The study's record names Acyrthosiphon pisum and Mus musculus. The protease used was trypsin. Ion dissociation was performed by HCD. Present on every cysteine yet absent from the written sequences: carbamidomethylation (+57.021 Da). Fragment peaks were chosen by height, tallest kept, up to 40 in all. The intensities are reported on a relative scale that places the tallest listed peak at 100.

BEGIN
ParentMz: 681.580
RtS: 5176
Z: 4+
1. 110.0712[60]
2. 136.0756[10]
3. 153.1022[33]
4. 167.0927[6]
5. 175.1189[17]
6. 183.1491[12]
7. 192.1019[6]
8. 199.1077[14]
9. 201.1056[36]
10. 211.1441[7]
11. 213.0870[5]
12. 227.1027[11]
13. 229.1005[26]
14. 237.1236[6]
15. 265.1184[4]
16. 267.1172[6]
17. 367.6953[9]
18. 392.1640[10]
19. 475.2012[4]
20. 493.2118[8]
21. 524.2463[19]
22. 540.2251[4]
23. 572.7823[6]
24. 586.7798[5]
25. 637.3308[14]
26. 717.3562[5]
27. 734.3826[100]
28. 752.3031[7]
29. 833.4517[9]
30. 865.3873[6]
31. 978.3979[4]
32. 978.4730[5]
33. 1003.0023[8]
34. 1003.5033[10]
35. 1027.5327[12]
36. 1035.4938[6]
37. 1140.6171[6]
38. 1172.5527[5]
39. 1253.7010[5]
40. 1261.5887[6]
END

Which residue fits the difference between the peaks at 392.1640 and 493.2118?
It works out to 101.0478, which fits threonine (T) (residue mass 101.0477).

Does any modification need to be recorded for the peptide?
No.

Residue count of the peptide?
23 residues long.

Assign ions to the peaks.
imm(H) (110.0712), imm(Y) (136.0756), y1 (175.1189), PL-CO internal (183.1491), TP internal (199.1077), a2 (201.1056), PL internal (211.1441), PD internal (213.0870), PE internal (227.1027), b2 (229.1005), YT-CO internal (237.1236), YT internal (265.1184), y6(2+) (367.6953), b3 (392.1640), b4-H2O (475.2012), b4 (493.2118), y4 (524.2463), ICHE internal (540.2251), y5 (637.3308), y6-NH3 (717.3562), y6 (734.3826), PDICHE internal (752.3031), y7 (833.4517), y17(2+) (1003.0023), y17(2+) isotope (1003.5033), y9 (1027.5327), y10 (1140.6171), y11 (1253.7010)

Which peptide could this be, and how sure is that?
PMYTPEPDICHELLGHVPLFSDR
ID confidence: 99%